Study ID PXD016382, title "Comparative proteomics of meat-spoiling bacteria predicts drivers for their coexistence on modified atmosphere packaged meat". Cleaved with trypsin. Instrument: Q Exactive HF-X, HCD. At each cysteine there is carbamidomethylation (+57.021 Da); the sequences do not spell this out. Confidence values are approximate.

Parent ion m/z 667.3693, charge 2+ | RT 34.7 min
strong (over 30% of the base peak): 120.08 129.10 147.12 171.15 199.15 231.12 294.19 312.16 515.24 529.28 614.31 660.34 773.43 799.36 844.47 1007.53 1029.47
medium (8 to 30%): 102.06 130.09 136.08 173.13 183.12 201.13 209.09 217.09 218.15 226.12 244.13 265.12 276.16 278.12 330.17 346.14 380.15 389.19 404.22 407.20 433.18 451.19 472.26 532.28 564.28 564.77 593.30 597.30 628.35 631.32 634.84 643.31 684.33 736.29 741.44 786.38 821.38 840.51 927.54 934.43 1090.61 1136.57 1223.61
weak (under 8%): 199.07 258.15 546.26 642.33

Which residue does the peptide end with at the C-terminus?
That is lysine (K).

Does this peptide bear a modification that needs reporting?
No modification to report.

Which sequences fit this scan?
DKYSVIVGPNNK (99%)

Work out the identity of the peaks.
129.10 is y1-H2O | 130.09 is y1-NH3 | 136.08 is immonium Y | 147.12 is y1 | 226.12 is b2-H2O | 244.13 is b2 | 389.19 is b3-H2O | 407.20 is b3 | 472.26 is y4 | 529.28 is y5 | 593.30 is b5 | 628.35 is y6 | 741.44 is y7 | 840.51 is y8 | 844.47 is b8-H2O | 927.54 is y9 | 1090.61 is y10

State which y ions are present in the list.
y1, y4, y5, y6, y7, y8, y9 and y10.

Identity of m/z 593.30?
m/z 593.30 is assigned as b5, that is, the first 5 residues (DKYSV), charge 1+.

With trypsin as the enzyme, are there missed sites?
Yes; the enzyme missed 1, after K2.